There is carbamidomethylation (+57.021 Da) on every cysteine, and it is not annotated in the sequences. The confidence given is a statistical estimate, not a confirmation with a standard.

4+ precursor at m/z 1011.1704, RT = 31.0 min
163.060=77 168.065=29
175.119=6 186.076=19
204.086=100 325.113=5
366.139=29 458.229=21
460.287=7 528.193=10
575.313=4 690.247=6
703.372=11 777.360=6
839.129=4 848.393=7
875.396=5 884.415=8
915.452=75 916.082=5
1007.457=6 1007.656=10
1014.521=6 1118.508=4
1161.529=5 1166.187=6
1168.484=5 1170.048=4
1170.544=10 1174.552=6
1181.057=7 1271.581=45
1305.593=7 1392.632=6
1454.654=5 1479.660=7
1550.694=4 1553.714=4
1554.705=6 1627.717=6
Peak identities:
* 175.119 = y1 +R
* 460.287 = y4 +TAI
* 575.313 = y5 +D
* 703.372 = y6 +Q
* 915.452 = y8 +PD
* 458.229 = y8(2+)
* 1014.521 = y9 +V
* 1174.552 = y10 +C
* 1305.593 = y11 +M
* 1392.632 = y12 +S
* 1479.660 = y13 +S
* 1550.694 = y14 +A
* 168.065 = HexNAc-2H2O oxonium
* 186.076 = HexNAc-H2O oxonium
* 204.086 = HexNAc oxonium
* 366.139 = HexHexNAc oxonium
* 528.193 = Hex2HexNAc oxonium
* 1170.048 = Y0(2+)
* 1271.581 = Y1(2+)
* 1170.544 = Y0(2+) M+1
Assignment: GLTFQQN[+1702.5813]ASSMCVPDQDTAIR [0.90]
Modifications: an N-glycan of composition HexNAc2Hex8 on N7
Calculated mass: 4040.6495 Da
Precursor mass error: +0.7 ppm
Intensity explained: 69%
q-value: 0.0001
Residues whose order the peaks leave open: G1-N7, P14-D15, T18-I20

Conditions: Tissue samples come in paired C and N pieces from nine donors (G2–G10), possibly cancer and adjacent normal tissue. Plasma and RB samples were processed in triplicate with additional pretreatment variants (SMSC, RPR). The protease used was trypsin. MS/MS fragmentation: HCD.